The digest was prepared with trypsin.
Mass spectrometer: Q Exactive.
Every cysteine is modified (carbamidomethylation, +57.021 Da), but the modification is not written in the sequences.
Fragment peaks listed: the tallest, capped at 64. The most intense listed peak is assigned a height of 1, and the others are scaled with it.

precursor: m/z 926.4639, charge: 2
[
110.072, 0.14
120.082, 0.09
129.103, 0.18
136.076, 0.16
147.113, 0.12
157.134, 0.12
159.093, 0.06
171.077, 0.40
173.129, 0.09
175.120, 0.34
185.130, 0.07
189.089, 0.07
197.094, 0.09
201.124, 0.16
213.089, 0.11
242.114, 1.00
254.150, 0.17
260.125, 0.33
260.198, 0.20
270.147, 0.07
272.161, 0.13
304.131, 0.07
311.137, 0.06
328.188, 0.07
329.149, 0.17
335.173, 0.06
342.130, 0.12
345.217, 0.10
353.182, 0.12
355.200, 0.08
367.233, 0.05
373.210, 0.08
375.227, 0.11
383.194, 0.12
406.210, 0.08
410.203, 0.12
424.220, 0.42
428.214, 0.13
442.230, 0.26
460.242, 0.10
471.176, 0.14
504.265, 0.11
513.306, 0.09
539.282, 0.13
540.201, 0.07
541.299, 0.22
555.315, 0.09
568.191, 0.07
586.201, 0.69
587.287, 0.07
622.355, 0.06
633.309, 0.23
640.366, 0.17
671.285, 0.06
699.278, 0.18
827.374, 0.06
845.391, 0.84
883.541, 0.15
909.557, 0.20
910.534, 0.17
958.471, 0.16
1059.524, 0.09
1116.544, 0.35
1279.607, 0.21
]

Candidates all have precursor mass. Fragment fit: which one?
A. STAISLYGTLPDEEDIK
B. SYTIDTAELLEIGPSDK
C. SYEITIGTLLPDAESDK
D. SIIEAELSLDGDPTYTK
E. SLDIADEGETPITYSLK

Select A (STAISLYGTLPDEEDIK). Matches (b and y ions) = 14 for A, 1 for B, 1 for C, 2 for D and 3 for E.

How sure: 99%
Peak labels: b3-H2O at 242.11 | y7 at 845.39 | int PDEED at 586.20 | b2-H2O at 171.08 | y10 at 1116.54 | b3 at 260.13 | b5-H2O at 442.23 | y5 at 633.31 | y11 at 1279.61 | y2 at 260.20 | y1-H2O at 129.10 | int AIS-H2O at 254.15 | imm. Y at 136.08 | y8 at 958.47 | int IS at 201.12 | int PDEE at 471.18 | int AIS at 272.16 | y1 at 147.11 | int AI-CO at 157.13 | int PDE at 342.13 | y3 at 375.23 | int PD at 213.09 | y4 at 504.27 | a4 at 345.22 | b5 at 460.24 | y9 at 1059.52 | b6-H2O at 555.32 | int IS-CO at 173.13 | b4 at 373.21 | b4-H2O at 355.20 | int AI at 185.13 | b2 at 189.09 | y7-H2O at 827.37